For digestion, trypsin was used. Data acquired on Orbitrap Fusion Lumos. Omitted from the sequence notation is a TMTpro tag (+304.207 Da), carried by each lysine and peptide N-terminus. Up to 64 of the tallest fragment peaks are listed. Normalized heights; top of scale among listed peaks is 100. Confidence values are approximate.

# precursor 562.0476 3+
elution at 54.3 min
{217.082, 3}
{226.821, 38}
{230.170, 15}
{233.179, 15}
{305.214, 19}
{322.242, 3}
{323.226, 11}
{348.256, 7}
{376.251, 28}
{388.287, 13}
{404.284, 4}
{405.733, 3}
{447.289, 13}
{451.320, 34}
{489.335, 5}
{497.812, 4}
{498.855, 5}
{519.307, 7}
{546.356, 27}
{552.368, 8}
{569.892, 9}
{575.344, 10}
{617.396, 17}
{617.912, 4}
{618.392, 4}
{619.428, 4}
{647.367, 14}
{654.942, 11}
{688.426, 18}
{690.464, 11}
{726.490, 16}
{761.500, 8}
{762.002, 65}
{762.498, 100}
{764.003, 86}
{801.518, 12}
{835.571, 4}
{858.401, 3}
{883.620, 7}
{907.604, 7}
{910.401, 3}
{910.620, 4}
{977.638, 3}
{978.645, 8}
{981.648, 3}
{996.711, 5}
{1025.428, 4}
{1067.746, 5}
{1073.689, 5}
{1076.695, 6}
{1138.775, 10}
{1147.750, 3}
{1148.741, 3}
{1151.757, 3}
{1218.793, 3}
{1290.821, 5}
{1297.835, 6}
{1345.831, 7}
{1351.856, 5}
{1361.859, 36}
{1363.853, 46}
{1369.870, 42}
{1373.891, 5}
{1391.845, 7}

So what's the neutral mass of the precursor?
1683.121 Da; that is (m/z − 1.00728) times 3.

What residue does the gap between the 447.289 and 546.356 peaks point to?
Observed difference: 99.067. Matching residue: valine (V). Residue mass: 99.068.

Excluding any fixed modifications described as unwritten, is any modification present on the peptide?
None.

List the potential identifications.
AAVAAIKK
Confidence in the match: high
Also possible: none

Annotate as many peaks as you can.
451.320 y1 +K, 883.620 y2 +K, 996.711 y3 +I, 498.855 y3^2+, 1067.746 y4 +A, 1138.775 y5 +A, 569.892 y5^2+, 619.428 y6^2+ +V, 654.942 y7^2+ +A, 376.251 b1 +A, 447.289 b2 +A, 546.356 b3 +V, 617.396 b4 +A, 688.426 b5 +A, 801.518 b6 +I, 348.256 a1, 305.214 cleaved tag

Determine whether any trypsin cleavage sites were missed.
The number of missed sites is 1: after K7.